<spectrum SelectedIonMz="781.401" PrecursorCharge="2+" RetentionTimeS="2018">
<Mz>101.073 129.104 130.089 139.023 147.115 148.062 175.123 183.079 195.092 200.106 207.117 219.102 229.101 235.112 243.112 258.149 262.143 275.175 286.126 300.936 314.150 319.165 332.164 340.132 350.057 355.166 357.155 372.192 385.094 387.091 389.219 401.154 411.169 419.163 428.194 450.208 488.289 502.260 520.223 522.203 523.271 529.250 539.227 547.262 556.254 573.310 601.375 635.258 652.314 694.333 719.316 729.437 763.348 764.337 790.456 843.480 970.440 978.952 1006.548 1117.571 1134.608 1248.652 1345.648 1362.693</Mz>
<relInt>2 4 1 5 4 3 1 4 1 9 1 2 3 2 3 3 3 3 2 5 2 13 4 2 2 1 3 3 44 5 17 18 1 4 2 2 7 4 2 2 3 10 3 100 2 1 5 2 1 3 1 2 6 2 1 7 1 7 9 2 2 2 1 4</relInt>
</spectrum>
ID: AQNNQYNQLVNQK
Conf.: very strong
Modified residues: none; Elemental formula: C65H104N22O23; Neutral mass: 1560.787 Da
Labelled peaks:
* 101.073 = imm. Q
* 129.104 = y1-H2O
* 130.089 = y1-NH3
* 147.115 = y1
* 183.079 = b2-NH3
* 200.106 = b2
* 258.149 = y2-NH3
* 275.175 = y2
* 314.150 = b3
* 357.155 = internal QNN
* 372.192 = y3-NH3
* 389.219 = y3
* 411.169 = b4-NH3
* 428.194 = b4
* 488.289 = y4
* 520.223 = internal NNQY
* 539.227 = b5-NH3
* 556.254 = b5
* 601.375 = y5
* 719.316 = b6
* 729.437 = y6
* 843.480 = y7
* 1006.548 = y8
* 1117.571 = y9-NH3
* 1134.608 = y9
* 1248.652 = y10
* 1362.693 = y11

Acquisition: Sample conditions: material: bacterial cells; medium: meat simulation medium; time: exponential growth phase. Proteins were digested with trypsin. Measured on Q Exactive HF-X (HCD).